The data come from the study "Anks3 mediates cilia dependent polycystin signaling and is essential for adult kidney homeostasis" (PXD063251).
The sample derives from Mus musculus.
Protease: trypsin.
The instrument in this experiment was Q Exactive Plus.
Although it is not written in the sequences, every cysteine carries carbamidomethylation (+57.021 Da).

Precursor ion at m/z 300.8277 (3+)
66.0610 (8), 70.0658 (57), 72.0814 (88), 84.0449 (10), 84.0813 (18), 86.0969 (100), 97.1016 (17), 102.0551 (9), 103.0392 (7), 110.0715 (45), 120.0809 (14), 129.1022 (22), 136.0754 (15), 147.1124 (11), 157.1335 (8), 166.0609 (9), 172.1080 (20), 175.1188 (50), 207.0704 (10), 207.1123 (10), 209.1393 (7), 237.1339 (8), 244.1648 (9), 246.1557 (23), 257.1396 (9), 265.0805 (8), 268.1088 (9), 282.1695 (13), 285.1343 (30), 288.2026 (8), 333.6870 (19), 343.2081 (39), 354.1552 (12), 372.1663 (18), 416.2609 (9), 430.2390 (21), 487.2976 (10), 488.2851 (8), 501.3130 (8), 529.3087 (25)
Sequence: SFHVSPAR
Assignment confidence: firm
Calculated monoisotopic mass: 899.4613 Da; Bonds covered: 6 of 7; Protein: Mitotic interactor and substrate of PLK1 (Misp, Q9D279); Position in protein: 230-237
Matched peaks: {"Imm-P": 70.0658, "Imm-V": 72.0814, "Imm-H": 110.0715, "Imm-F": 120.0809, "y3^2+": 172.1080, "y1": 175.1188, "a2": 207.1123, "internal HV-CO": 209.1393, "internal HV": 237.1339, "y2": 246.1557, "internal FH-CO": 257.1396, "internal FH": 285.1343, "y6^2+": 333.6870, "y3": 343.2081, "b3-H2O": 354.1552, "b3": 372.1663, "y4": 430.2390, "y5": 529.3087}